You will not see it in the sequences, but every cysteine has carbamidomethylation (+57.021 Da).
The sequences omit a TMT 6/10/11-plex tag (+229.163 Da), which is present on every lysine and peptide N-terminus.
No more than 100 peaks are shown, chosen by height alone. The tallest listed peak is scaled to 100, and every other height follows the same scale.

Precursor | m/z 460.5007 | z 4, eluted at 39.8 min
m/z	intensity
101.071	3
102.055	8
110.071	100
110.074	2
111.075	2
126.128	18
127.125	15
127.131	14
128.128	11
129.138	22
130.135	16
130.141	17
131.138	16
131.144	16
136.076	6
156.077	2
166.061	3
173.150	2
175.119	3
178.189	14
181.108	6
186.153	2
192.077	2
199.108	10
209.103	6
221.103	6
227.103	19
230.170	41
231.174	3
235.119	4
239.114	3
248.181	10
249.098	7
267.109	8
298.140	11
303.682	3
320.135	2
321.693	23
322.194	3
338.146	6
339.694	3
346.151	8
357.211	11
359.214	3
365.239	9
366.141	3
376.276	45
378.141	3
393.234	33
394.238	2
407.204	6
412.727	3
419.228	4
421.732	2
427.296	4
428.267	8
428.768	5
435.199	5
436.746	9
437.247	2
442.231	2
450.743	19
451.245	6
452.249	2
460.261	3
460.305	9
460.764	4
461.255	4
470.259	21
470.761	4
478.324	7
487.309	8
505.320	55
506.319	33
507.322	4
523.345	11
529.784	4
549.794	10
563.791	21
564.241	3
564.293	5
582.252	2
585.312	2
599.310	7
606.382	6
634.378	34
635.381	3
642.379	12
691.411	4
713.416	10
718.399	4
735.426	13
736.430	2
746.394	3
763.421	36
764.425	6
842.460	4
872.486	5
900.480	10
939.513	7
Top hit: YLQEHPEAHEK - 99%
Modified residues: only the fixed ones
Calculated mass: 1837.9728 Da
Precursor error: +0.5 ppm
Bonds covered: 9 of 10
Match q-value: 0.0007
Source protein: Dedicator of cytokinesis protein 1 (DOCK1, Q14185)
Location: 1550-1560
Taxon: Homo sapiens
Observed mass: 1837.974 Da
Peak assignments: {"110.071": "H immonium", "505.320": "y2", "376.276": "y1", "230.170": "tag ion", "763.421": "b4", "634.378": "b3", "506.319": "y2 iso1", "393.234": "b1", "321.693": "y3²⁺", "129.138": "reporter", "470.259": "y6²⁺", "563.791": "b7²⁺", "450.743": "b5²⁺", "227.103": "PE internal", "126.128": "reporter", "130.141": "reporter", "131.144": "reporter", "131.138": "reporter", "130.135": "reporter", "127.125": "reporter", "127.131": "reporter", "735.426": "a4", "642.379": "y3", "357.211": "y4²⁺", "298.140": "PEA internal", "128.128": "reporter", "900.480": "b5", "713.416": "y4", "199.108": "PE-CO internal", "365.239": "a1", "267.109": "EH internal", "487.309": "y2-H2O", "102.055": "E immonium", "478.324": "a2", "599.310": "b8²⁺", "939.513": "y6", "249.098": "EH-H2O internal", "209.103": "AH internal", "764.425": "b4 iso1", "181.108": "AH-CO internal", "606.382": "a3", "136.076": "Y immonium", "451.245": "b5²⁺ iso1", "338.146": "EAH internal", "564.293": "b7²⁺ iso1", "872.486": "a5", "435.199": "HPEA internal", "842.460": "y5", "470.761": "y6²⁺ iso1", "529.784": "y7-H2O²⁺", "235.119": "HP internal", "507.322": "y2 iso2", "412.727": "y5-H2O²⁺", "635.381": "b3 iso1", "322.194": "y3²⁺ iso1", "746.394": "b4-NH3", "239.114": "EH-CO internal", "564.241": "PEAHE internal", "101.071": "Q immonium", "231.174": "tag ion iso1", "111.075": "H immonium iso1", "320.135": "EAH-H2O internal", "394.238": "b1 iso1", "736.430": "a4 iso1", "421.732": "y5²⁺", "442.231": "b5-NH3²⁺"}

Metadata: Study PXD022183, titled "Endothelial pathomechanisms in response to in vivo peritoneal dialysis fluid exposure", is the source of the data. The material is from Homo sapiens. Enzyme used for proteolysis: trypsin. Acquisition: HCD on Q Exactive.